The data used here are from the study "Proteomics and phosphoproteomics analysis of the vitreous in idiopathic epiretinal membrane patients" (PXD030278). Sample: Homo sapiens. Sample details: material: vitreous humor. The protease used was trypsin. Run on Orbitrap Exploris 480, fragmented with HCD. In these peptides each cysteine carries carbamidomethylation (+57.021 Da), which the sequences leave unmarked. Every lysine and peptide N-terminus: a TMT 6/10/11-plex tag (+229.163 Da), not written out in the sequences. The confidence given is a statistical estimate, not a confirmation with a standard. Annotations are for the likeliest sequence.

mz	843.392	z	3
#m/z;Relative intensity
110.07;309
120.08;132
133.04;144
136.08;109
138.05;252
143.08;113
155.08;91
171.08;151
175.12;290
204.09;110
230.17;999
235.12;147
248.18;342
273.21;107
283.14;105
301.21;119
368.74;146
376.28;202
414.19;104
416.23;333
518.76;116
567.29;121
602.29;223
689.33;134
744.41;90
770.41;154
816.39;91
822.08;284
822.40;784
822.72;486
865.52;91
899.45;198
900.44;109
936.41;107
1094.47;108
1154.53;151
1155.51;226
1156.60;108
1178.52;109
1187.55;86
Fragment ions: 175.12 -> y_1 +R, 368.74 -> y_4 2+ +GKF, 865.52 -> y_5 +E, 301.21 -> b_1 +A, 416.23 -> b_2 +D, 602.29 -> b_4 +GE, 689.33 -> b_5 +S, 936.41 -> b_7 +CS, 1094.47 -> b_9 +AS, 273.21 -> a_1, 120.08 -> immonium F, 133.04 -> immonium C(cam), 136.08 -> immonium Y, 230.17 -> cleaved tag
Match: ADGESCSASMM[Oxidation]YQEGKFR
Estimated probability: 0.60
Lower-ranked matches: ADGESCSASM[Oxidation]MYQEGKFR (0.40)
Protein: Antithrombin-III (SERPINC1, P01008) | Neutral mass: 2527.154 Da